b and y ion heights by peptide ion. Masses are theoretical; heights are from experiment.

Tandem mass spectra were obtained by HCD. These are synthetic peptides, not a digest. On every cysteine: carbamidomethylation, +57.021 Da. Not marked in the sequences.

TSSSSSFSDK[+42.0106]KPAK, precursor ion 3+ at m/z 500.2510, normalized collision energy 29
147.113 , 0.090 = y1
189.087 , 0.350 = b2
218.150 , 0.030 = y2
307.205 , 0.120 = y5(2+)
315.203 , 0.330 = y3
364.719 , 0.020 = y6(2+)
408.235 , 0.080 = y7(2+)
443.298 , 0.090 = y4
481.769 , 0.140 = y8(2+)
525.285 , 0.210 = y9(2+)
568.801 , 0.370 = y10(2+)
612.317 , 0.380 = y11(2+)
613.403 , 0.150 = y5
655.833 , 1.000 = y12(2+)
699.349 , 0.410 = y13(2+)
728.430 , 0.140 = y6
815.462 , 0.420 = y7
962.531 , 0.160 = y8
1049.563 , 0.110 = y9
1136.595 , 0.060 = y10

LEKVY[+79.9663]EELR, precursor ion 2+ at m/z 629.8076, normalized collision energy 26
175.119 , 0.050 = y1
243.134 , 0.080 = b2
288.203 , 0.160 = y2
371.229 , 0.060 = b3
417.246 , 0.030 = y3
470.297 , 0.120 = b4
508.744 , 1.000 = y7(2+)
546.288 , 0.030 = y4
573.266 , 0.180 = y8(2+)
713.327 , 0.020 = b5
789.318 , 0.250 = y5
842.370 , 0.020 = b6
888.386 , 0.310 = y6
971.412 , 0.080 = b7
1016.481 , 0.120 = y7
1084.496 , 0.020 = b8

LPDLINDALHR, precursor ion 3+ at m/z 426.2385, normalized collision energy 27
156.593 , 0.070 = y2(2+)
175.119 , 0.228 = y1
211.144 , 0.088 = b2
213.135 , 0.088 = y3(2+)
248.653 , 0.175 = y4(2+)
306.167 , 0.053 = y5(2+)
312.178 , 0.509 = y2
326.171 , 0.562 = b3
363.188 , 0.140 = y6(2+)
419.730 , 0.246 = y7(2+)
425.262 , 0.684 = y3
439.255 , 0.298 = b4
476.272 , 0.298 = y8(2+)
496.299 , 0.351 = y4
533.786 , 0.491 = y9(2+)
552.339 , 0.070 = b5
582.312 , 1.000 = y10(2+)
611.326 , 0.298 = y5
666.382 , 0.053 = b6
725.369 , 0.807 = y6
781.409 , 0.140 = b7
838.453 , 0.298 = y7
852.446 , 0.035 = b8
951.537 , 0.123 = y8
1066.564 , 0.088 = y9

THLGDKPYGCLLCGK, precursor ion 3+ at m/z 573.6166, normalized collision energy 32
147.113 , 0.130 = y1
204.134 , 0.170 = y2
239.114 , 0.980 = b2
352.198 , 0.300 = b3
364.165 , 0.280 = y3
375.201 , 0.050 = b7(2+)
409.219 , 0.020 = b4
456.732 , 0.020 = b8(2+)
477.249 , 0.130 = y4
524.246 , 0.050 = b5
534.254 , 0.250 = y9(2+)
565.258 , 0.080 = b10(2+)
590.333 , 0.080 = y5
598.302 , 0.140 = y10(2+)
621.800 , 0.060 = b11(2+)
652.341 , 0.060 = b6
655.815 , 0.050 = y11(2+)
678.342 , 0.020 = b12(2+)
684.326 , 0.470 = y12(2+)
740.868 , 1.000 = y13(2+)
750.364 , 0.080 = y6
807.385 , 0.310 = y7
809.397 , 0.040 = y14(2+)
970.448 , 0.160 = y8
1067.501 , 0.580 = y9

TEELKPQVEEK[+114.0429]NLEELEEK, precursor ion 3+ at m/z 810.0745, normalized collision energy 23
147.113 , 0.120 = y1
203.103 , 0.310 = y3(2+)
231.098 , 0.570 = b2
276.155 , 0.270 = y2
360.140 , 0.420 = b3
405.198 , 0.150 = y3
445.229 , 0.060 = y7(2+)
463.253 , 0.030 = b8(2+)
473.224 , 0.370 = b4
518.282 , 0.170 = y4
527.774 , 0.080 = b9(2+)
592.296 , 0.050 = b10(2+)
601.319 , 0.170 = b5
623.320 , 0.260 = y9(2+)
647.325 , 0.210 = y5
687.841 , 0.190 = y10(2+)
713.365 , 0.360 = b11(2+)
752.362 , 0.170 = y11(2+)
770.386 , 0.240 = b12(2+)
776.367 , 0.590 = y6
801.896 , 0.120 = y12(2+)
826.430 , 0.130 = b7
826.928 , 0.250 = b13(2+)
889.451 , 0.290 = y7
891.449 , 0.170 = b14(2+)
914.452 , 1.000 = y14(2+)
925.499 , 0.240 = b8
955.971 , 0.140 = b15(2+)
978.500 , 0.440 = y15(2+)
1003.494 , 0.500 = y8
1012.513 , 0.190 = b16(2+)
1035.042 , 0.390 = y16(2+)
1054.542 , 0.180 = b9
1077.034 , 0.270 = b17(2+)
1099.563 , 0.940 = y17(2+)
1141.555 , 0.170 = b18(2+)
1164.084 , 0.050 = y18(2+)
1183.584 , 0.180 = b10
1245.632 , 0.070 = y9
1374.675 , 0.060 = y10
1503.717 , 0.040 = y11

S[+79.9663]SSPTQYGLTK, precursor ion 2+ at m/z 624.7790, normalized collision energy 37
147.113 , 0.460 = y1
248.160 , 0.540 = y2
361.245 , 0.100 = y3
418.266 , 0.520 = y4
454.248 , 0.520 = y8(2+)
581.329 , 0.840 = y5
709.388 , 0.630 = y6
810.436 , 0.890 = y7
907.488 , 1.000 = y8

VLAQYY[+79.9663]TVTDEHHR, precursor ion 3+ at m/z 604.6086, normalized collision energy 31
175.119 , 0.240 = y1
213.160 , 0.640 = b2
284.197 , 0.050 = b3
312.178 , 0.250 = y2
397.681 , 0.060 = y6(2+)
449.237 , 0.140 = y3
497.739 , 0.130 = y8(2+)
578.279 , 0.330 = y4
619.253 , 0.280 = y9(2+)
693.306 , 0.240 = y5
700.785 , 0.860 = y10(2+)
794.354 , 0.520 = y6
800.333 , 1.000 = y12(2+)
856.875 , 0.160 = y13(2+)
893.422 , 0.190 = y7
994.470 , 0.260 = y8
1237.500 , 0.110 = y9
1400.563 , 0.120 = y10

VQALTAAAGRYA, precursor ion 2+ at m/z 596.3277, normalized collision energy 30
228.134 , 0.840 = b2
253.118 , 0.050 = y2
299.171 , 0.840 = b3
409.219 , 0.020 = y3
412.255 , 0.070 = b4
466.241 , 0.180 = y4
470.272 , 0.020 = b10(2+)
513.303 , 0.030 = b5
537.278 , 0.280 = y5
546.793 , 0.020 = y11(2+)
584.340 , 0.030 = b6
608.315 , 0.400 = y6
679.352 , 0.520 = y7
780.400 , 0.880 = y8
893.484 , 0.400 = y9
939.537 , 0.020 = b10
964.521 , 1.000 = y10
1092.580 , 0.020 = y11

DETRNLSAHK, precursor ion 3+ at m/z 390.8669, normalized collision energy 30
147.113 , 0.210 = y1
221.624 , 0.040 = y4(2+)
245.077 , 0.200 = b2
278.166 , 0.070 = y5(2+)
284.172 , 0.280 = y2
308.638 , 0.070 = b5(2+)
355.209 , 0.190 = y3
413.238 , 0.110 = y7(2+)
442.241 , 0.540 = y4
463.762 , 1.000 = y8(2+)
502.226 , 0.130 = b4
528.283 , 0.100 = y9(2+)
555.325 , 0.080 = y5
616.269 , 0.400 = b5
669.368 , 0.060 = y6

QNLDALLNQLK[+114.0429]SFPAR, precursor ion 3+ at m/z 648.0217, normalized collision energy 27
175.119 , 0.070 = y1
243.109 , 0.270 = b2
343.209 , 0.460 = y3
356.193 , 0.140 = b3
410.227 , 0.360 = y6(2+)
466.769 , 0.250 = y7(2+)
490.277 , 0.270 = y4
530.799 , 0.130 = y8(2+)
577.309 , 1.000 = y5
587.820 , 0.420 = y9(2+)
644.362 , 0.540 = y10(2+)
655.341 , 0.120 = b6
700.904 , 0.280 = y11(2+)
736.423 , 0.360 = y12(2+)
793.936 , 0.420 = y13(2+)
819.447 , 0.570 = y6
850.478 , 0.270 = y14(2+)
907.500 , 0.050 = y15(2+)
932.531 , 0.280 = y7
1010.527 , 0.100 = b9
1060.590 , 0.110 = y8
1123.611 , 0.050 = b10
1174.633 , 0.180 = y9
1287.717 , 0.090 = y10

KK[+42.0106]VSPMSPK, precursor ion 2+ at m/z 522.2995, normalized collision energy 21
147.113 , 0.110 = y1
244.166 , 0.630 = y2
299.208 , 0.330 = b2
331.198 , 0.160 = y3
398.276 , 0.150 = b3
458.252 , 0.340 = y8(2+)
485.308 , 0.070 = b4
559.291 , 0.110 = y5
646.323 , 0.270 = y6
713.401 , 0.120 = b6
745.391 , 0.530 = y7
800.433 , 0.540 = b7
915.497 , 1.000 = y8

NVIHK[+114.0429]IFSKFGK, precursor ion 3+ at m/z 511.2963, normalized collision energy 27
147.113 , 0.020 = y1
204.134 , 0.020 = y2
214.119 , 0.170 = b2
327.203 , 0.020 = b3
351.203 , 0.040 = y3
357.203 , 0.030 = y6(2+)
410.245 , 0.010 = b6(2+)
464.262 , 0.010 = b4
479.298 , 0.020 = y4
483.780 , 0.010 = b7(2+)
534.814 , 0.050 = y8(2+)
566.330 , 0.100 = y5
603.343 , 0.320 = y9(2+)
659.885 , 1.000 = y10(2+)
664.877 , 0.090 = b10(2+)
693.388 , 0.010 = b11(2+)
706.399 , 0.030 = b5
709.419 , 0.130 = y11(2+)
713.398 , 0.180 = y6
819.484 , 0.010 = b6
826.482 , 0.040 = y7
1068.620 , 0.030 = y8